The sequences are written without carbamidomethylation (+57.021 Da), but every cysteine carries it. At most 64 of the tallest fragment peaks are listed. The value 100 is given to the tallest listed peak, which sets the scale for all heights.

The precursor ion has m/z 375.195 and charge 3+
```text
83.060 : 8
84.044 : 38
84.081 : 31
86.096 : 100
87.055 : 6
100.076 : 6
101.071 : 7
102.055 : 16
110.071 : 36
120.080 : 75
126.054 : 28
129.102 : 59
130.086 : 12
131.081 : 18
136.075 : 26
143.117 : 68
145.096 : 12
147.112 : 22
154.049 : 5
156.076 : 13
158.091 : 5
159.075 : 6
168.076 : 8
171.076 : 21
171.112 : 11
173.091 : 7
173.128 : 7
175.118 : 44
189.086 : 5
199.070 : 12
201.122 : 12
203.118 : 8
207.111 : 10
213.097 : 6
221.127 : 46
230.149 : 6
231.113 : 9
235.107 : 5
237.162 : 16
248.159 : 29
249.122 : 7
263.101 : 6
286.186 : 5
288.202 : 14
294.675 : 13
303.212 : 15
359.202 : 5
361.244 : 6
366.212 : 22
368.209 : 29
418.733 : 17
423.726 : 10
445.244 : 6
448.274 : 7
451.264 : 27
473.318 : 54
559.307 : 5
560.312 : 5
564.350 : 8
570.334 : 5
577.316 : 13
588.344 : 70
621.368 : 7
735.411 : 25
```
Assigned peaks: y1 = 175.118; y2 = 303.212; y4 = 473.318; y4 2+ = 237.162; y5 = 588.344; y5 2+ = 294.675; y6 = 735.411; y6 2+ = 368.209; y7 2+ = 418.733; y1-NH3 = 158.091; y2-NH3 = 286.186; y5-H2O = 570.334; y6-H2O 2+ = 359.202; y8-H2O 2+ = 445.244; b2-H2O = 199.070; a1 = 102.055; a2 = 189.086; internal SA-CO = 131.081; internal GI-CO = 143.117; internal AT-CO = 145.096; internal SA = 159.075; internal GI = 171.112; internal AT = 173.091; internal TF-CO = 221.127; internal TF-H2O = 231.113; internal FD-CO = 235.107; internal TF = 249.122; internal FD = 263.101; Imm-E-H2O = 84.044; Imm-K-NH3 = 84.081; Imm-L/I = 86.096; Imm-F = 120.080
Best hit: ESATFDGIKR (0.99)
Modifications: none; Elemental formula: C48H78N14O17; Theoretical neutral mass: 1122.5669 Da; Explained intensity: 63%; Backbone bonds with an ion: 6 of 9; Source protein: PXMP2 (MEDL_40082, A0A8S3SZI8); Position in protein: 81-90; Organism: Mytilus edulis; Neutral mass: 1122.563 Da

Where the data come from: The sample was taken from Mytilus edulis. Sample details: material: digestive gland mitochondria; extract: phosphoprotein enrichment; treatment: hypoxia-reoxygenation (10 min anoxia, 15 min reoxygenation). The protein sample was treated with trypsin for digestion. Data acquired on Q Exactive.